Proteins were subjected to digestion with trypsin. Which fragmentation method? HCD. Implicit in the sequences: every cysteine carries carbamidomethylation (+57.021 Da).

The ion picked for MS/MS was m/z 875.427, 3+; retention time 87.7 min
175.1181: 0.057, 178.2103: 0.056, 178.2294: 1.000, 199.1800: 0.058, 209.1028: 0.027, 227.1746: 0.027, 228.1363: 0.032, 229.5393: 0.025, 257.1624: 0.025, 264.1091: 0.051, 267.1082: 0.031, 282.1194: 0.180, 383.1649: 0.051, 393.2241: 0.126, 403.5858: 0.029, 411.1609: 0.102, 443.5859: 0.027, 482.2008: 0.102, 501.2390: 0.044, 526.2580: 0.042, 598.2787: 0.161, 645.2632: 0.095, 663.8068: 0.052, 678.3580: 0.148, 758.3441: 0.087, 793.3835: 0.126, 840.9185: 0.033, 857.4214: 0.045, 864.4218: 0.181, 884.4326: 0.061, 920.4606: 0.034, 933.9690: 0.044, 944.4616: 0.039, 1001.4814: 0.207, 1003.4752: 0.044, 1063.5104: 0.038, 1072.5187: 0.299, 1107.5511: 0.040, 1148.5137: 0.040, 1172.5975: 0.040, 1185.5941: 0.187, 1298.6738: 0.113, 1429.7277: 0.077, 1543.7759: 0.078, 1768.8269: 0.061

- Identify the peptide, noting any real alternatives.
  1) SGHEAYIVSHNMLLAHADAVDAFR, 99%

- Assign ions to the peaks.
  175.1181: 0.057 y1, 178.2103: 0.056 ?, 178.2294: 1.000 ?, 199.1800: 0.058 internal LL-CO, 209.1028: 0.027 internal AH, 227.1746: 0.027 internal LL, 228.1363: 0.032 ?, 229.5393: 0.025 ?, 257.1624: 0.025 ?, 264.1091: 0.051 b3-H2O, 267.1082: 0.031 internal HE, 282.1194: 0.180 b3, 383.1649: 0.051 a4, 393.2241: 0.126 y3, 403.5858: 0.029 ?, 411.1609: 0.102 b4, 443.5859: 0.027 ?, 482.2008: 0.102 b5, 501.2390: 0.044 y9^2+, 526.2580: 0.042 ?, 598.2787: 0.161 b11^2+, 645.2632: 0.095 b6, 663.8068: 0.052 b12^2+, 678.3580: 0.148 y6, 758.3441: 0.087 b7, 793.3835: 0.126 y7, 840.9185: 0.033 y15^2+, 857.4214: 0.045 b8, 864.4218: 0.181 y8, 884.4326: 0.061 y16^2+, 920.4606: 0.034 ?, 933.9690: 0.044 y17^2+, 944.4616: 0.039 ?, 1001.4814: 0.207 y9, 1003.4752: 0.044 ?, 1063.5104: 0.038 ?, 1072.5187: 0.299 y10, 1107.5511: 0.040 y20^2+, 1148.5137: 0.040 ?, 1172.5975: 0.040 ?, 1185.5941: 0.187 y11, 1298.6738: 0.113 y12, 1429.7277: 0.077 y13, 1543.7759: 0.078 y14, 1768.8269: 0.061 ?

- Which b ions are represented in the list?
  b3, b4, b5, b6, b7, b8, b11 and b12.

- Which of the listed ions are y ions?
  y1, y3, y6, y7, y8, y9, y10, y11, y12, y13, y14, y15, y16, y17 and y20.

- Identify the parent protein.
  Beta-glucosidase 20 (BGLU20, Q84WV2), residues 240 to 263 (shared; other genes: 3).

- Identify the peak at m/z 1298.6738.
  The peak at m/z 1298.6738 comes from y12, that is, the last 12 residues (LLAHADAVDAFR), charge 1+.